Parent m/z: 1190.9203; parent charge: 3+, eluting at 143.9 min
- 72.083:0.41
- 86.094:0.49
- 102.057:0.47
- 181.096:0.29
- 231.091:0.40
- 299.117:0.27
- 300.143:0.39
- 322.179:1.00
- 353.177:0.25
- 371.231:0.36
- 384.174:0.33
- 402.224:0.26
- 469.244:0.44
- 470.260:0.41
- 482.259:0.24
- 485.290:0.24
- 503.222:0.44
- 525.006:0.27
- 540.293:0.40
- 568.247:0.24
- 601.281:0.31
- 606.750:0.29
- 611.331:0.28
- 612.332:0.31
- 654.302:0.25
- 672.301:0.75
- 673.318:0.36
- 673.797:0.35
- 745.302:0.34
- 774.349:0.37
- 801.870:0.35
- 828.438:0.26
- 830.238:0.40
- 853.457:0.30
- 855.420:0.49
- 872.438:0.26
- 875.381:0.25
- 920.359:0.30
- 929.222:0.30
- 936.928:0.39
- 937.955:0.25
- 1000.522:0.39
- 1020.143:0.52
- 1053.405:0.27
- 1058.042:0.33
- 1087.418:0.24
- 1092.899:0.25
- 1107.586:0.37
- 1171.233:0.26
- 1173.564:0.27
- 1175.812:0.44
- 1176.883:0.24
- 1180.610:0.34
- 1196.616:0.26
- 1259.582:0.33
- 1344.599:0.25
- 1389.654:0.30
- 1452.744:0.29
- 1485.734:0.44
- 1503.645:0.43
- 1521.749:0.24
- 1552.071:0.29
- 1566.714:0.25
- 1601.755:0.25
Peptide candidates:
1. ATEDALATVDEN(+0.98)LLAGISALVGGESATM(+15.99)LEAAFFR (prob. 0.40)
Measured neutral mass: 3569.739 Da
Matched peaks:
- 72.083:0.41 (imm V)
- 86.094:0.49 (imm L/I)
- 102.057:0.47 (?)
- 181.096:0.29 (?)
- 231.091:0.40 (?)
- 299.117:0.27 (?)
- 300.143:0.39 (?)
- 322.179:1.00 (?)
- 353.177:0.25 (?)
- 371.231:0.36 (?)
- 384.174:0.33 (?)
- 402.224:0.26 (?)
- 469.244:0.44 (?)
- 470.260:0.41 (?)
- 482.259:0.24 (?)
- 485.290:0.24 (?)
- 503.222:0.44 (?)
- 525.006:0.27 (?)
- 540.293:0.40 (y4)
- 568.247:0.24 (?)
- 601.281:0.31 (b6)
- 606.750:0.29 (?)
- 611.331:0.28 (y5)
- 612.332:0.31 (?)
- 654.302:0.25 (b7-H2O)
- 672.301:0.75 (?)
- 673.318:0.36 (?)
- 673.797:0.35 (?)
- 745.302:0.34 (?)
- 774.349:0.37 (?)
- 801.870:0.35 (?)
- 828.438:0.26 (?)
- 830.238:0.40 (?)
- 853.457:0.30 (y7)
- 855.420:0.49 (?)
- 872.438:0.26 (b9)
- 875.381:0.25 (?)
- 920.359:0.30 (?)
- 929.222:0.30 (?)
- 936.928:0.39 (?)
- 937.955:0.25 (?)
- 1000.522:0.39 (?)
- 1020.143:0.52 (?)
- 1053.405:0.27 (?)
- 1058.042:0.33 (?)
- 1087.418:0.24 (?)
- 1092.899:0.25 (?)
- 1107.586:0.37 (?)
- 1171.233:0.26 (?)
- 1173.564:0.27 (?)
- 1175.812:0.44 (?)
- 1176.883:0.24 (?)
- 1180.610:0.34 (?)
- 1196.616:0.26 (?)
- 1259.582:0.33 (?)
- 1344.599:0.25 (b13)
- 1389.654:0.30 (?)
- 1452.744:0.29 (?)
- 1485.734:0.44 (y29++)
- 1503.645:0.43 (?)
- 1521.749:0.24 (?)
- 1552.071:0.29 (?)
- 1566.714:0.25 (?)
- 1601.755:0.25 (y15)

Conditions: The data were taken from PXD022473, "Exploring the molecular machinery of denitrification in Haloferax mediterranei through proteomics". Taxon: Haloferax mediterranei ATCC 33500. Membrane pellet solubilised with Triton X-100, enriched by DEAE-Sepharose then Q-Sepharose; TCA precipitation, reduction, alkylation, trypsin in-solution digestion, C18 desalting; Agilent 1290 LC with AdvanceBio peptide mapping column, 6550 QTOF, positive ESI, Auto MS/MS top 20. Sample details: strain: R-4 (ATCC 33500); material: membrane fraction (detergent micelles); genotype: wild type; treatment: anaerobic with 50 mM nitrate (denitrifying); time: 6 days anaerobic incubation; medium: 20% salt water with 0.5% yeast extract; extract: Triton X-100 solubilised membrane proteins; method: reversed-phase peptide LC, positive ESI QTOF, Auto MS/MS. Digestion was done with trypsin. Fragmentation: CID.